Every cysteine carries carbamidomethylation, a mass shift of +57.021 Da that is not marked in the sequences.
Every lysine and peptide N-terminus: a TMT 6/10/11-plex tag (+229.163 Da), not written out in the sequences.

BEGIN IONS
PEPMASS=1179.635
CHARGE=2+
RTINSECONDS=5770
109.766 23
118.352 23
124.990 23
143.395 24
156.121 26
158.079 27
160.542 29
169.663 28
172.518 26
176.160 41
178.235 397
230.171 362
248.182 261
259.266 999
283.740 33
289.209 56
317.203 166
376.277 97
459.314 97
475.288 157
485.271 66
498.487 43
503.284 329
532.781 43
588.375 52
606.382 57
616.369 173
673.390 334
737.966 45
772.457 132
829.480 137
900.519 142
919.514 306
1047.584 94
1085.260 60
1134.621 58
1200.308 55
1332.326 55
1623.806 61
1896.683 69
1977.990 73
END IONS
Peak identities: 230.171: intact tag, 289.209: a1, 317.203: b1, 376.277: y1, 459.314: y2-CH4SO, 475.288: a2, 485.271: b2-H2O, 503.284: b2, 588.375: a3, 606.382: y3-CH4SO, 616.369: b3, 673.390: b4, 772.457: b5, 829.480: b6, 900.519: b7, 919.514: y6-CH4SO, 1047.584: b8, 1134.621: b9
Rank 1: SWIGVGAFSIQPSEFM[+15.9949]K
Confidence: almost certain
Formula: C104[13C]8H170N22[15N]2O29S | Monoisotopic mass: 2357.2495 Da | Intensity explained: 53% | Taxon: Bacillus subtilis | Measured neutral mass: 2357.255 Da

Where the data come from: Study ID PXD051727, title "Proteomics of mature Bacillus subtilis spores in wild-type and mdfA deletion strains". Sample from Bacillus subtilis PY79. Recorded for this sample: strain: PY79; material: mature spores; extract: high pH reversed-phase peptide fraction; fraction: 8. Protease for the digest: trypsin. Measurements were performed with Orbitrap Fusion as the instrument.